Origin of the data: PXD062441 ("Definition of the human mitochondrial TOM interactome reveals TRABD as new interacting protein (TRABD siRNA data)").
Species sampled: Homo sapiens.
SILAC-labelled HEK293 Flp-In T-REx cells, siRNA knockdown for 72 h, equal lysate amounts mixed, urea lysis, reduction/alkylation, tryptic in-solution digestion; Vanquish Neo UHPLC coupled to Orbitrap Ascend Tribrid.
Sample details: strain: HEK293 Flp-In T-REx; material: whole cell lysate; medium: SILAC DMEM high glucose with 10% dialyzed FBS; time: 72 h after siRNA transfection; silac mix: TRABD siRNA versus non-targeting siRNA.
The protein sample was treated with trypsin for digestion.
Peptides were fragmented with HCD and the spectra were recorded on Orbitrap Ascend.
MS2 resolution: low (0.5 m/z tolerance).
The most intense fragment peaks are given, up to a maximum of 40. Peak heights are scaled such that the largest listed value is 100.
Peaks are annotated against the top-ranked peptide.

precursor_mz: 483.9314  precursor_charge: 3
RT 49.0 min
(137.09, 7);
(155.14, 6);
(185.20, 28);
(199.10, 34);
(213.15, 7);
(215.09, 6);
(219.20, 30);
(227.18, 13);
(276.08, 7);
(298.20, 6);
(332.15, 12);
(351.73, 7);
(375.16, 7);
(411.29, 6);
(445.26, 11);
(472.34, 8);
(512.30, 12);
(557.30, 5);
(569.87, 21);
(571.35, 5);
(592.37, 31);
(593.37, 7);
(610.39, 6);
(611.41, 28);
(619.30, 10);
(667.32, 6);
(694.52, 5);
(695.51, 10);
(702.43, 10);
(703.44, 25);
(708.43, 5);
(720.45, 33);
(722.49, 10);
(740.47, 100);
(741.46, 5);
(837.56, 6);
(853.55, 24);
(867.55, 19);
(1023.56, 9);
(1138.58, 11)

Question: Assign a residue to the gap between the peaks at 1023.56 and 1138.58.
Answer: The spacing comes out at 115.02. That corresponds to aspartate (D), residue mass 115.03.

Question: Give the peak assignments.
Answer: 137.09 is y1-H2O, 155.14 is y1, 185.20 is a2, 213.15 is b2, 298.20 is b6-H2O++, 445.26 is y12-H2O+++ or y12-NH3+++, 472.34 is y4, 512.30 is y9++, 569.87 is y10++, 571.35 is y5, 610.39 is y11-H2O++, 619.30 is y11++, 708.43 is y6, 837.56 is y7, 1023.56 is y9, 1138.58 is y10

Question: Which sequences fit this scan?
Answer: VLVDGEEHVGFLK(+8) (99%)

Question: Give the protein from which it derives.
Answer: Endoplasmic reticulum membrane protein complex subunit 7 (EMC7, Q9NPA0), residues 67 to 79.

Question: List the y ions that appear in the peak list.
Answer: y1, y4, y5, y6, y7, y9, y10 and y11.

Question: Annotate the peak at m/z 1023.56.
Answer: Ion y9 is the peak at m/z 1023.56: the last 9 residues (GEEHVGFLK), charge 1+.